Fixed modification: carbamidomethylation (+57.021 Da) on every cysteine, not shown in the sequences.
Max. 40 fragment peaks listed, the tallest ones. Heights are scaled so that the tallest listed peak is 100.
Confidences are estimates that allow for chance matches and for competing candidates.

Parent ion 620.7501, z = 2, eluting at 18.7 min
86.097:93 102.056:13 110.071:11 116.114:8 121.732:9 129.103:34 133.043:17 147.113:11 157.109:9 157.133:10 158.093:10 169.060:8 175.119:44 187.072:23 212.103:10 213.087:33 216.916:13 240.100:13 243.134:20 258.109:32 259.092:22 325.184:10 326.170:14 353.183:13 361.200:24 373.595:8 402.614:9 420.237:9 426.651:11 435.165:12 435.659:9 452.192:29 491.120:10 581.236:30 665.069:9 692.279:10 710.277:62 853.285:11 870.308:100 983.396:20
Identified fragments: y1 +R at 175.119, y3 +NM(+31.99) at 452.192, y4 +E at 581.236, y5 +E at 710.277, y6 +C at 870.308, y6++ at 435.659, y7 +L at 983.396, b2 +EG at 187.072, b3 +A at 258.109, y1-H2O at 157.109, y1-NH3 at 158.093, y3-NH3 at 435.165, y6-NH3 at 853.285, y6-H2O++ at 426.651, b2-H2O at 169.060, b3-H2O at 240.100, b4-H2O at 353.183, a1 at 102.056, internal EE at 259.092, imm(L/I) at 86.097, imm(C(cam)) at 133.043
Call: EGALCEENM(+31.99)R (high, 85%); alternatively none of these (very low, 15%)
Monoisotopic mass: 1239.4860 Da
Mass error: -0.3 ppm
Intensity explained: 69%
From protein: Elongation factor 2 (EEF2, P13639)
Protein positions: 689-698
Neutral mass: 1239.486 Da

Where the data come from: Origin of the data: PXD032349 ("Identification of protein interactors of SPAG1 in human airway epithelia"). The sample was taken from Homo sapiens. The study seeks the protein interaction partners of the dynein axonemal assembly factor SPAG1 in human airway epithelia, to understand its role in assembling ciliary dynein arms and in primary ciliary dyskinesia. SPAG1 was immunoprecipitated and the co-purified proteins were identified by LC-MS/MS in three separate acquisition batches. The digesting enzyme was trypsin. MS2 spectra: HCD, acquired on Q Exactive HF.